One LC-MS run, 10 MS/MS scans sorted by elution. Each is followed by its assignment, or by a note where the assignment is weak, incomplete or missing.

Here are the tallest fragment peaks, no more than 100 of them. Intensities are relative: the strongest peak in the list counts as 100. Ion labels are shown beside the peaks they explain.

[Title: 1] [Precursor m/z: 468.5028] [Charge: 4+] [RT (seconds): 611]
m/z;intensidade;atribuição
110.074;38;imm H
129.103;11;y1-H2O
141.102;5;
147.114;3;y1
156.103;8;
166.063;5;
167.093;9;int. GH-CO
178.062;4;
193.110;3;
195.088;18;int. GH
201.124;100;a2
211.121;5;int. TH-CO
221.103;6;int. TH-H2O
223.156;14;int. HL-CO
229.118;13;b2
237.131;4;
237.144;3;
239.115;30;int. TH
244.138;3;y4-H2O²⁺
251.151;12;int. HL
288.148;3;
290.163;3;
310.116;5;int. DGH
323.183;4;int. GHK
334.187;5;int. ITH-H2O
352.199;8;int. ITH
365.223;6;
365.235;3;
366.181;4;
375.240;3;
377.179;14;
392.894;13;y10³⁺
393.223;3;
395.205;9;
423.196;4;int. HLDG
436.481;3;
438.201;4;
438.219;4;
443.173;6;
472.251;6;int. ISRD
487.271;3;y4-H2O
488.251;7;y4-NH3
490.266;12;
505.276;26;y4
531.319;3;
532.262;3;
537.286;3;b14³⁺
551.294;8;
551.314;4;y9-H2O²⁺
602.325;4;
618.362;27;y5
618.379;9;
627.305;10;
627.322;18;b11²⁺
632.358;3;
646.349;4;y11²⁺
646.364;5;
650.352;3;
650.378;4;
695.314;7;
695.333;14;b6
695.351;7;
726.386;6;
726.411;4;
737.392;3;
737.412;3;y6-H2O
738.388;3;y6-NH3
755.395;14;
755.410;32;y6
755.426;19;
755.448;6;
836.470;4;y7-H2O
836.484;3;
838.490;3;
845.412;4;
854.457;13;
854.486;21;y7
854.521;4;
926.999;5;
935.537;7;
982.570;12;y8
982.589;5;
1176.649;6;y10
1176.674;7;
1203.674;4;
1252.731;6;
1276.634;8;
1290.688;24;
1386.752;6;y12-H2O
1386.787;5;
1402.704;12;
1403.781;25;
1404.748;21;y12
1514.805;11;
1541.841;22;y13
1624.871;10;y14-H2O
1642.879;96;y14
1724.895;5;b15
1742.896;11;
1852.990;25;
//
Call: DITHLDGHKVHISRDK
Conf.: 99%
Modified residues: none
Theoretical neutral mass: 1869.9809 Da
Precursor mass error: +0.6 ppm
Matched intensity: 62%
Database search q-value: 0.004
Organism: Homo sapiens

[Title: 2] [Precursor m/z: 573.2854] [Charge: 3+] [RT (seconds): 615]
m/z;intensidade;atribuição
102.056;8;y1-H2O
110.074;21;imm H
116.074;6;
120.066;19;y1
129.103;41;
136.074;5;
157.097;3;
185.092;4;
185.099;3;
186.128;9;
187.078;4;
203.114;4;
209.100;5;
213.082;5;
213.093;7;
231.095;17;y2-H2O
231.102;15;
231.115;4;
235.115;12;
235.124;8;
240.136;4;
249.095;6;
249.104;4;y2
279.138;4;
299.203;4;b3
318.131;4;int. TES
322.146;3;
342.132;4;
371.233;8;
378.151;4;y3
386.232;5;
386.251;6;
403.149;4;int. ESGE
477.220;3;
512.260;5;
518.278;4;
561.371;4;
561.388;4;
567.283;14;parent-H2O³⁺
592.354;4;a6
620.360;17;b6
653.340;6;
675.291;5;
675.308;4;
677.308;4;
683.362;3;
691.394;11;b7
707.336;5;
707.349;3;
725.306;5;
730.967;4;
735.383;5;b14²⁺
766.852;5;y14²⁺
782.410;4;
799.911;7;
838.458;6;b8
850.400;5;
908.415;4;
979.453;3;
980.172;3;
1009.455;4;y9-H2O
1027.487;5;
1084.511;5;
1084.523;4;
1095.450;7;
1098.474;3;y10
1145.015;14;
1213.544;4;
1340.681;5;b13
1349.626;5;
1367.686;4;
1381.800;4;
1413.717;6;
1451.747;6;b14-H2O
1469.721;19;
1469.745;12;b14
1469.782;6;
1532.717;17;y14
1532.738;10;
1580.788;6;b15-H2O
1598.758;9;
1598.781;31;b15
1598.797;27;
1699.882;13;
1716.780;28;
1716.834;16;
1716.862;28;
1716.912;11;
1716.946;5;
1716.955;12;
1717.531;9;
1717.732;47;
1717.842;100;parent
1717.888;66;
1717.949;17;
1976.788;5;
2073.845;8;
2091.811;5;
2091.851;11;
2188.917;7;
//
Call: GKLSPHAFKTESGEET
Conf.: 99%
Modified residues: none
Theoretical neutral mass: 1716.8319 Da
Precursor mass error: +1.4 ppm
Matched intensity: 33%
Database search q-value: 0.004
Organism: Homo sapiens

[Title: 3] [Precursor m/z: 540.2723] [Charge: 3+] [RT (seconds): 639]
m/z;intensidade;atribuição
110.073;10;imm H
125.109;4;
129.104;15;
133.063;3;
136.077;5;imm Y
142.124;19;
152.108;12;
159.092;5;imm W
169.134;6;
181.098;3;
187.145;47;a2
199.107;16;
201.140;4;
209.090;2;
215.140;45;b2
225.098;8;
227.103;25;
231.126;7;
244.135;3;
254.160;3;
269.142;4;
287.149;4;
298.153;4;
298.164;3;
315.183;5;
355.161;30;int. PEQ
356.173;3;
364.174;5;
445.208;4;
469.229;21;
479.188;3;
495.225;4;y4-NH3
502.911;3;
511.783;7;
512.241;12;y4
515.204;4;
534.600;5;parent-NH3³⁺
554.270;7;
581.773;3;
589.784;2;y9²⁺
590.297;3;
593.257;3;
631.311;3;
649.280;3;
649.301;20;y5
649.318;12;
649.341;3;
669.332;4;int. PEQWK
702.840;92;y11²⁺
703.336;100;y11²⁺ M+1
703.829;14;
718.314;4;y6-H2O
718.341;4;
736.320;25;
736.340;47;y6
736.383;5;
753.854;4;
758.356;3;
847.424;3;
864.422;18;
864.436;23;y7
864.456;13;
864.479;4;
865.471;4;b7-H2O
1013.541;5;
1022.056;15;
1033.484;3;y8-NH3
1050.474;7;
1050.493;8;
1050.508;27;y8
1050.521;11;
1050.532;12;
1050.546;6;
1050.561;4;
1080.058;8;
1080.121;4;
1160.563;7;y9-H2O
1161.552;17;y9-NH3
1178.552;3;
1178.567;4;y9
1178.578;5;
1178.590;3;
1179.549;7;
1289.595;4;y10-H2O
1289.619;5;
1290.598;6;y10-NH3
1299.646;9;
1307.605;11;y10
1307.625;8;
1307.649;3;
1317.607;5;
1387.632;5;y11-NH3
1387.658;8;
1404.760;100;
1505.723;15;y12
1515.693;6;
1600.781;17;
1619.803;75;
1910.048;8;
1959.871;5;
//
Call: LTPEQWKSHRSYS
Conf.: 99%
Modified residues: none
Theoretical neutral mass: 1617.7900 Da
Precursor mass error: +3.2 ppm
Matched intensity: 45%
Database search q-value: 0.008

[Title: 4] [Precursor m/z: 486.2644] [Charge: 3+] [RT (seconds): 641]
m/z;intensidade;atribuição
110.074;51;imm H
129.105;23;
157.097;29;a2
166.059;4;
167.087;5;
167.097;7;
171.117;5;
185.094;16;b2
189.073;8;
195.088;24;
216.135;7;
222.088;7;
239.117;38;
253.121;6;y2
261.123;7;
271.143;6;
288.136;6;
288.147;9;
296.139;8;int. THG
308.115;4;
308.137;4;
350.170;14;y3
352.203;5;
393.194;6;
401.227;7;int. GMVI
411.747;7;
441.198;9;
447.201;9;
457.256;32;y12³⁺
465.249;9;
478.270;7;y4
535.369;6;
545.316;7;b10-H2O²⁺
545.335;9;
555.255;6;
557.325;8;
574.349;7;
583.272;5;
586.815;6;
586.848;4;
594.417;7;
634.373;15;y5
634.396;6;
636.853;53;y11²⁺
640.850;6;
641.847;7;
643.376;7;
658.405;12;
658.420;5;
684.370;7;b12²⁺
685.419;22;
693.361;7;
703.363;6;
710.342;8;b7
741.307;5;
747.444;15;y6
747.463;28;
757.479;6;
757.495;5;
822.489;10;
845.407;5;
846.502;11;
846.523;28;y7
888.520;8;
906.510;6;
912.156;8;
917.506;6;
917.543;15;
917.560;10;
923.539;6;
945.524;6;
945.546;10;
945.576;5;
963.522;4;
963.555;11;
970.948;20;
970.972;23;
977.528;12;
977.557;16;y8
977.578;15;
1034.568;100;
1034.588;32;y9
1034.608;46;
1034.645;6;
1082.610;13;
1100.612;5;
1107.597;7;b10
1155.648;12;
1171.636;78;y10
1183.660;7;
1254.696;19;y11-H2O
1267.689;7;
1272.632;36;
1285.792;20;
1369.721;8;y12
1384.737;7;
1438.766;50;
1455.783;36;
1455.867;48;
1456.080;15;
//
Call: SPTHGMVIRKPYA
Conf.: 99%
Modified residues: none
Theoretical neutral mass: 1455.7657 Da
Precursor mass error: +3.9 ppm
Matched intensity: 32%
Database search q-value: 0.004
Organism: Homo sapiens

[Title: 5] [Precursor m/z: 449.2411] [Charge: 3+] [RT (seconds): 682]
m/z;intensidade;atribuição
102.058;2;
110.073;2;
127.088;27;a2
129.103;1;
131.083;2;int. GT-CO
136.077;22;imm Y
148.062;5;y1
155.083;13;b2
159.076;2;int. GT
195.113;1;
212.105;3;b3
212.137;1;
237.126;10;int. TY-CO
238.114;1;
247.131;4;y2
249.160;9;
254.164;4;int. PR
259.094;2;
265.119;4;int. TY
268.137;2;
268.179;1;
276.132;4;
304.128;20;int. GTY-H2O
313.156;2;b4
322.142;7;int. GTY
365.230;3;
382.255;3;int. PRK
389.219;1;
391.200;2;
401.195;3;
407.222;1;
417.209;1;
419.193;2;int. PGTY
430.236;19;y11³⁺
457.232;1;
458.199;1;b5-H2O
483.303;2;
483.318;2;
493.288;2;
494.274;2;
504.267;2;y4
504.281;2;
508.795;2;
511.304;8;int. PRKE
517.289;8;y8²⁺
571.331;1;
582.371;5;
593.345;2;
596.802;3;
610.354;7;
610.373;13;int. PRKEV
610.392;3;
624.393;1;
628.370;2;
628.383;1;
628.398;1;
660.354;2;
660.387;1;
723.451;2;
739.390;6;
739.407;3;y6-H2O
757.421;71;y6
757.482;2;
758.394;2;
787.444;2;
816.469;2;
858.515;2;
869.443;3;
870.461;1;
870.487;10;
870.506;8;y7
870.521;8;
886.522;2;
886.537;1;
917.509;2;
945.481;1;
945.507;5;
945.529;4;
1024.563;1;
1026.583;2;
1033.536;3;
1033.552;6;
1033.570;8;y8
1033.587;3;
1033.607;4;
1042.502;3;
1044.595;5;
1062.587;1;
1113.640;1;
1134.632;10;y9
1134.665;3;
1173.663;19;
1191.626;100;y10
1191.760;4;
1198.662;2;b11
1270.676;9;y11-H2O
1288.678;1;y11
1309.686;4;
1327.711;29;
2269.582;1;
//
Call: GPGTYIPRKEVE
Conf.: 98%
Modified residues: none
Theoretical neutral mass: 1344.7038 Da
Precursor mass error: -1.7 ppm
Matched intensity: 63%
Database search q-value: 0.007
Organism: Homo sapiens

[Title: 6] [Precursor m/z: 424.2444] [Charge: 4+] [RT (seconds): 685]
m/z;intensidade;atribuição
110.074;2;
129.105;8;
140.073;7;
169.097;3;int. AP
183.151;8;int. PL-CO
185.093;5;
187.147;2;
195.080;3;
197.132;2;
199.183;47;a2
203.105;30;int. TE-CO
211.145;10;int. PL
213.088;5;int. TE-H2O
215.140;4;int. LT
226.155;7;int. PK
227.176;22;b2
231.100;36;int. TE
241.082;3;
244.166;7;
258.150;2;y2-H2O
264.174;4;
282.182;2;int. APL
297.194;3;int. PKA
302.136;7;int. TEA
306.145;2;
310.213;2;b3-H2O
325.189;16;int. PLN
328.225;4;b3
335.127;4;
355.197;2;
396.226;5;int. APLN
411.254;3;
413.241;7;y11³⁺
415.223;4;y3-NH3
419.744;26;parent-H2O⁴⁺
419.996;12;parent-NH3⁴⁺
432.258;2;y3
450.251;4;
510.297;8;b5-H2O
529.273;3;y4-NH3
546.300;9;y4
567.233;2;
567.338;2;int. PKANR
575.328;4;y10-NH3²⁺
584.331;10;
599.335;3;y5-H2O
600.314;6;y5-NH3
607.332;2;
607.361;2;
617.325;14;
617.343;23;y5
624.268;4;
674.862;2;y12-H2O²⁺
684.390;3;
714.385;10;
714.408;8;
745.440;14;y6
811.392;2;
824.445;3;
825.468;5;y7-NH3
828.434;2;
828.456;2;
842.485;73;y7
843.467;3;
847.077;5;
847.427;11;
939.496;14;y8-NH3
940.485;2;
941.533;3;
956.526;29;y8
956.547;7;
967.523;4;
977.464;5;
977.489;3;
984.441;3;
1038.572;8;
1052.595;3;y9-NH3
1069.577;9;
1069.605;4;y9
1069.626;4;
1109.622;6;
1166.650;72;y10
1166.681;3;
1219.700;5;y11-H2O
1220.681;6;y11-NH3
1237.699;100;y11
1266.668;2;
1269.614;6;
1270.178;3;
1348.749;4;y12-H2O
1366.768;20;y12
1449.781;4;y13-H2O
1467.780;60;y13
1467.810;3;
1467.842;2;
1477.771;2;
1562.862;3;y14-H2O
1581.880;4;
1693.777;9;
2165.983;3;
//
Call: LLTEAPLNPKANREK
Conf.: 99%
Modified residues: none
Theoretical neutral mass: 1692.9523 Da
Precursor mass error: -2.2 ppm
Matched intensity: 76%
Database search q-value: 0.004

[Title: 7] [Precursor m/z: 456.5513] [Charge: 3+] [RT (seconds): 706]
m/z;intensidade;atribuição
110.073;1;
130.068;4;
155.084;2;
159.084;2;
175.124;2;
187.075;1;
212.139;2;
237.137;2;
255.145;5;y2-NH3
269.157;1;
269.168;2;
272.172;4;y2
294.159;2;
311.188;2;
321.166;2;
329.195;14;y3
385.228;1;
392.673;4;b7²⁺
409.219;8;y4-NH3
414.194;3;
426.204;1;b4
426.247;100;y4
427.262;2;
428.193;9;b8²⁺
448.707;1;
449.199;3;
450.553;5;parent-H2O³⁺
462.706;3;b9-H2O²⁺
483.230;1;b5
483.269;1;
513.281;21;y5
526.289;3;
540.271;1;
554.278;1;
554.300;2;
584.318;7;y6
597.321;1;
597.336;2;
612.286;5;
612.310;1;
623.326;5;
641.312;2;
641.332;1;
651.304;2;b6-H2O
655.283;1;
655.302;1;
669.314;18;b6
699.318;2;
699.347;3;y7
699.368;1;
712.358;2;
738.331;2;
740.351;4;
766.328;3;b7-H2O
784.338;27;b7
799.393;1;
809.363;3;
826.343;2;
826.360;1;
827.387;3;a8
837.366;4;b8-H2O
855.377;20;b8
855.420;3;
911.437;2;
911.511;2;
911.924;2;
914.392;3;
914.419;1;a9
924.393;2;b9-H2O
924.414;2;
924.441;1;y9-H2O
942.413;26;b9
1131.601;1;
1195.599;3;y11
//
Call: DGPRGWDASPGPR
Conf.: 98%
Modified residues: none
Theoretical neutral mass: 1366.6378 Da
Precursor mass error: -4.2 ppm
Matched intensity: 76%
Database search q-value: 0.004
Organism: Homo sapiens

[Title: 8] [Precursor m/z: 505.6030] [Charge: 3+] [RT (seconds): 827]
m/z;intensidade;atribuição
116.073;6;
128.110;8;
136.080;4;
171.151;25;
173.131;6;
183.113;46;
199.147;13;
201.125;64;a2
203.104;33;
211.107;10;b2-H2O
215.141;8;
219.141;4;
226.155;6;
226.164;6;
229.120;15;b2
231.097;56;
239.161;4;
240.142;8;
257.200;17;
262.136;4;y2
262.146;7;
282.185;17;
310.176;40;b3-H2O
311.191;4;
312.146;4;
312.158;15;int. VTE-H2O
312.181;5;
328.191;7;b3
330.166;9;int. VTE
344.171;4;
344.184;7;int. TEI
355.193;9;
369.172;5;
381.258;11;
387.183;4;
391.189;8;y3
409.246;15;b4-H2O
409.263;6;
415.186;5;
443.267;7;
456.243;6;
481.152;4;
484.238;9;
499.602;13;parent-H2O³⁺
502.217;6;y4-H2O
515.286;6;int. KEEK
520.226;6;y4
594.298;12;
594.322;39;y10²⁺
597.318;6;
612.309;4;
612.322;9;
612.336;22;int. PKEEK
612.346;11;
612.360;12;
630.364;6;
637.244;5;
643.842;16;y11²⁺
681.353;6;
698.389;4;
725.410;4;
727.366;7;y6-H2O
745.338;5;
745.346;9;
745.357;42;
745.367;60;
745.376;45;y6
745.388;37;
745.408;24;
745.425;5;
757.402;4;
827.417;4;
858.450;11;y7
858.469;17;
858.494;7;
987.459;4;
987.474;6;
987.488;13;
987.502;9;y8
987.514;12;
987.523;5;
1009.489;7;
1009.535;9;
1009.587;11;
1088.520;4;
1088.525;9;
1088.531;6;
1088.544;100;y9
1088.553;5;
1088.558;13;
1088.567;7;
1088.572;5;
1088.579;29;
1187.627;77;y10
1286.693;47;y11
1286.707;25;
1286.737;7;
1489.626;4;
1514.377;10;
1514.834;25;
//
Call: EVVVTEIPKEEKD
Conf.: 99%
Modified residues: none
Theoretical neutral mass: 1513.7876 Da
Precursor mass error: -0.3 ppm
Matched intensity: 41%
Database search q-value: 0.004
Organism: Homo sapiens

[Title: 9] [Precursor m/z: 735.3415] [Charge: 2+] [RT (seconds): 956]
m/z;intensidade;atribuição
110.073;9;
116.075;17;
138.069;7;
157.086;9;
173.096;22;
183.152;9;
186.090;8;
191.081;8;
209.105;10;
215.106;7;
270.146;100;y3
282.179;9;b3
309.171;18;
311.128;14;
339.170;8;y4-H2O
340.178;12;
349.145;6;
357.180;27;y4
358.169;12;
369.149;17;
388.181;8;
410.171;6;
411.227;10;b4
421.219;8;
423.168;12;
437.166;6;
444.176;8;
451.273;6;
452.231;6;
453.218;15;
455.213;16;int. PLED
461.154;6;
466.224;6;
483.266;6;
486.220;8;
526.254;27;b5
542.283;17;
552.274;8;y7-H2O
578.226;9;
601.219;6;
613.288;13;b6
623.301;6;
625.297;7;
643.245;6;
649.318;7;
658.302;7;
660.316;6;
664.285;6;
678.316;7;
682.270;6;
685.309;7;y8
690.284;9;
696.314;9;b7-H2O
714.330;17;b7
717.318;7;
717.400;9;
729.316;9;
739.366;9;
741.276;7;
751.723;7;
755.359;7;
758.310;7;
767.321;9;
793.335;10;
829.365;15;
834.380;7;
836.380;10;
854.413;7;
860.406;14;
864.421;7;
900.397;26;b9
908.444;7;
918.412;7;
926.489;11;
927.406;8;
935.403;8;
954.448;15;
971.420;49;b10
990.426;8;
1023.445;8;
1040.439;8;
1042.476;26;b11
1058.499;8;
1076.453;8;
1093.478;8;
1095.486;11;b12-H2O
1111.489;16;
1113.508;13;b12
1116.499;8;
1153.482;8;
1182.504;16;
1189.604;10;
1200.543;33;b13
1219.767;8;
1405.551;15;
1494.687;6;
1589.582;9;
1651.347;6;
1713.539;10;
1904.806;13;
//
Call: APLEDSTADAAASPGP
Conf.: 99%
Modified residues: none
Theoretical neutral mass: 1468.6682 Da
Precursor mass error: +0.2 ppm
Matched intensity: 35%
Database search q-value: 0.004
Organism: Homo sapiens

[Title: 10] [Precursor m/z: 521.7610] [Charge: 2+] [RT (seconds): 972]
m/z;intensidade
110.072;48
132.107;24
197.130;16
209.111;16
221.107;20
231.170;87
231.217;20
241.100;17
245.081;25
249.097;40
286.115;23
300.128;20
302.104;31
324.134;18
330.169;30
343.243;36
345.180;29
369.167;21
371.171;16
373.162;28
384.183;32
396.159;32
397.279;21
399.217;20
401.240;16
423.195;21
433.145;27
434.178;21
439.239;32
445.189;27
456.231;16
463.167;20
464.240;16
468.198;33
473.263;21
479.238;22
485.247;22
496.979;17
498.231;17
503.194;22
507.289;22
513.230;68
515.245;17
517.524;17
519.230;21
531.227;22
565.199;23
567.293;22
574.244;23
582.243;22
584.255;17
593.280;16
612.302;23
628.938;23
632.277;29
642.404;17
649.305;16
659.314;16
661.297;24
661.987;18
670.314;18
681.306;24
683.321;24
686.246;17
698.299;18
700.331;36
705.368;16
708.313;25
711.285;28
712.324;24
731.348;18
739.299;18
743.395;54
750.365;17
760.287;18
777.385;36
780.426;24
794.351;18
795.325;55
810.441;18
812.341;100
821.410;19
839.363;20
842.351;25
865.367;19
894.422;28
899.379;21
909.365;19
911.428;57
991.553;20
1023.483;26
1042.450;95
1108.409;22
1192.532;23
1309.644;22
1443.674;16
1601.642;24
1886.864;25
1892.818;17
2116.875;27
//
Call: unidentified

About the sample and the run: Sample origin: Homo sapiens. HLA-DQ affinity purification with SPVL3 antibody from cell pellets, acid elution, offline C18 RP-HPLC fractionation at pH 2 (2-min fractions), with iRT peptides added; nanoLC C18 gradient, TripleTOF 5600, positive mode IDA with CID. Sample conditions: run type: fraction series; strain: IHW09100; material: HLA-homozygous B lymphoblastoid cells; medium: RPMI with 15% fetal bovine serum and sodium pyruvate; extract: HLA-DQ-bound peptides (SPVL3 antibody affinity eluate); fraction: RP-HPLC fraction 17. Enzyme field: none; sample not digested. The data come from TripleTOF 5600.